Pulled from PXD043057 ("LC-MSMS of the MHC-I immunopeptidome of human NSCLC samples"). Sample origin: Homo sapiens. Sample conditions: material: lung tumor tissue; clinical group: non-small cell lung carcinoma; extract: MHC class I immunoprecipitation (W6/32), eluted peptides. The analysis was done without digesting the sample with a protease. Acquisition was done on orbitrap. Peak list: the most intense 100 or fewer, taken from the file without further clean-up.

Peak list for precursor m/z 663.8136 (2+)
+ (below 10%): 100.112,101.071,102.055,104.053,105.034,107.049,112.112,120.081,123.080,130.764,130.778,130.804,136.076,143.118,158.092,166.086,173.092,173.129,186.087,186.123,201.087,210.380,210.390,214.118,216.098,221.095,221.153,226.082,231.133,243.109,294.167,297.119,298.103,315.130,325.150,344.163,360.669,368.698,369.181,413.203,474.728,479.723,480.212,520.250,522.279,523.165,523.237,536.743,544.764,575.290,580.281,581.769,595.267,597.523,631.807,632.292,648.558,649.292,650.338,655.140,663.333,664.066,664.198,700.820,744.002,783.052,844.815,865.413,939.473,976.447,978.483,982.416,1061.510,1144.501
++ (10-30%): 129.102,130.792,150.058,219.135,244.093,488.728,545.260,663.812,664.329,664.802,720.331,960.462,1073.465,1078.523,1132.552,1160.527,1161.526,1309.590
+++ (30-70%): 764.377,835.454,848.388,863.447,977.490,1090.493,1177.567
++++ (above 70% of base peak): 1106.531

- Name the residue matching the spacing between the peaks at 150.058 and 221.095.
  The difference is 71.037, which corresponds to alanine (A), residue mass 71.037.

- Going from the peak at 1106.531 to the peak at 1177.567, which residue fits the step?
  Observed 71.036, residue mass 71.037, matched to alanine (A).

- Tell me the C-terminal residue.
  M, that is, methionine.

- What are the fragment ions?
  y1 +M at 150.058, y2 +A at 221.095, b2 +HR at 294.167, b4 +LD at 522.279, b5 +Q at 650.338, b6 +N at 764.377, b7 +V at 863.447, b8 +N at 977.490, b9 +E at 1106.531, b10 +A at 1177.567, b8-NH3 at 960.462, b9-H2O²⁺ at 544.764, b9-NH3²⁺ at 545.260, b10-H2O²⁺ at 580.281, a7 at 835.454, precursor²⁺ at 663.812, internal EA-CO at 173.092, internal NV-CO at 186.123, internal EA at 201.087, internal NV at 214.118, internal DQ-CO at 216.098, internal QN at 243.109, internal DQ at 244.093, internal NEA-H2O at 297.119, internal NEA at 315.130, imm. Q at 101.071, imm. E at 102.055, imm. M at 104.053

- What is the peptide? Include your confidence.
  HRLDQNVNEAM (confidence 0.99)